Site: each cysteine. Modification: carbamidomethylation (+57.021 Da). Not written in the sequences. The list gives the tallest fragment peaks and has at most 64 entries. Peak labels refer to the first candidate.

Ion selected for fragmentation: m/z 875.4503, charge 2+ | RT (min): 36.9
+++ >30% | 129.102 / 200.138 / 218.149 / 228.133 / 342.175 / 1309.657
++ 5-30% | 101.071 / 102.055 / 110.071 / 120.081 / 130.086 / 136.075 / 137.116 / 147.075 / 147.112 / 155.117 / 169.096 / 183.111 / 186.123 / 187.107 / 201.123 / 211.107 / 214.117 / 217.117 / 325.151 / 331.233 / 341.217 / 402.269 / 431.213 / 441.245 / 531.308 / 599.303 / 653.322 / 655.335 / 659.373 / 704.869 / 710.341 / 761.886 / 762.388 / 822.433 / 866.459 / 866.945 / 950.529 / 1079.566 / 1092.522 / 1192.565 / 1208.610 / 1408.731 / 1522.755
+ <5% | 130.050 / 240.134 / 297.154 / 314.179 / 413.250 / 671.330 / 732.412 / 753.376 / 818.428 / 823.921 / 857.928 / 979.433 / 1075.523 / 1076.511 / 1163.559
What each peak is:
147.112 y1 +K
218.149 y2 +A
331.233 y3 +L
402.269 y4 +A
531.308 y5 +E
659.373 y6 +Q
822.433 y7 +Y
950.529 y8 +K
1079.566 y9 +E
1208.610 y10 +E
1309.657 y11 +T
655.335 y11++
1408.731 y12 +V
704.869 y12++
1522.755 y13 +N
761.886 y13++
818.428 y14++ +L
228.133 b2 +NL
342.175 b3 +N
441.245 b4 +V
671.330 b6 +TE
710.341 b12++
129.102 y1-H2O
130.086 y1-NH3
201.123 y2-NH3
753.376 y13-NH3++
211.107 b2-NH3
325.151 b3-NH3
653.322 b6-H2O
200.138 a2
314.179 a3
413.250 a4
866.945 p-NH3++
186.123 NV-CO internal
214.117 NV internal
101.071 imm(Q)
102.055 imm(E)
136.075 imm(Y)
762.388 y13++ isotope
Leading candidate: NLNVTEEKYQEALAK
Posterior probability: 99%
Modifications: none | Formula: C76H124N20O27 | Monoisotopic mass: 1748.8945 Da | Backbone bonds with an ion: 14 of 14 | Source protein: Superoxide dismutase [Mn], mitochondrial (SOD2, P04179) | Position in protein: 61-75 | Observed mass: 1748.886 Da

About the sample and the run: Biological source: Homo sapiens. Recorded for this sample: material: cell lysate; method: SILAC, Q Exactive; silac pair: MCF-10A vs MCF-7. Fragmentation used: HCD.